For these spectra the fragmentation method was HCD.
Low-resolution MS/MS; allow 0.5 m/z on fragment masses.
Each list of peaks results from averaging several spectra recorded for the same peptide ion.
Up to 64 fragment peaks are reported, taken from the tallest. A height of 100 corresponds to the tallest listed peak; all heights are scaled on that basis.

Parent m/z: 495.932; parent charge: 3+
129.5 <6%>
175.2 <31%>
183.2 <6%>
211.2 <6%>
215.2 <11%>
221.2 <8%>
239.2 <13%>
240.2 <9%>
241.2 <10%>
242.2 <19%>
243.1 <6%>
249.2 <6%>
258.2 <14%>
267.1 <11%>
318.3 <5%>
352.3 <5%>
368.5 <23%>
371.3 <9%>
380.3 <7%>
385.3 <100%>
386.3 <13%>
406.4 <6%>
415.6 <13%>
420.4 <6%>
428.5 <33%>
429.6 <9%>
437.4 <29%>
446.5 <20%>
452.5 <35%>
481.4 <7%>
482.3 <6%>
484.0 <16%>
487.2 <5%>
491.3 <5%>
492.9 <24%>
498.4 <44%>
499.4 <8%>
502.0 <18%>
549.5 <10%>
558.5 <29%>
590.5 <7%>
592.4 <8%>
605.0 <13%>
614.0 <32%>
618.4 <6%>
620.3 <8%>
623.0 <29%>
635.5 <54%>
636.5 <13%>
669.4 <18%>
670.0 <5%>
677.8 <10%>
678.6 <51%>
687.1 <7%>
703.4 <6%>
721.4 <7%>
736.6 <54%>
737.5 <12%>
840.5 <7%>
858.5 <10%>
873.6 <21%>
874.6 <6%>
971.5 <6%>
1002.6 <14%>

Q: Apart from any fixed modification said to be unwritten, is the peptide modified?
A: Yes; acetylation on the N-terminus.

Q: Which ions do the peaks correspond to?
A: 175.2 -> y1 +R; 385.3 -> y3 +PI; 498.4 -> y4 +L; 635.5 -> y5 +H; 318.3 -> y5++; 736.6 -> y6 +T; 873.6 -> y7 +H; 437.4 -> y7++; 1002.6 -> y8 +E; 502.0 -> y8++; 558.5 -> y9++ +I; 623.0 -> y10++ +E; 687.1 -> y11++ +Q; 242.2 -> b2 +(ac)-AQ; 371.3 -> b3 +E; 481.4 -> y4-NH3; 618.4 -> y5-NH3; 428.5 -> y7-H2O++; 492.9 -> y8-H2O++; 549.5 -> y9-H2O++; 614.0 -> y10-H2O++; 971.5 -> b8-NH3; 386.3 -> y3 M+1; 499.4 -> y4 M+1; 636.5 -> y5 M+1; 737.5 -> y6 M+1; 874.6 -> y7 M+1

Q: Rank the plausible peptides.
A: {"(ac)-AQEIEHTHLPIR": "confident, 99%"}

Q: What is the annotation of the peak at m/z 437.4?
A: m/z 437.4 represents y7++, namely the last 7 residues (HTHLPIR), charge 2+.

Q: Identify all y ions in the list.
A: y1, y3, y4, y5, y6, y7, y8, y9, y10 and y11.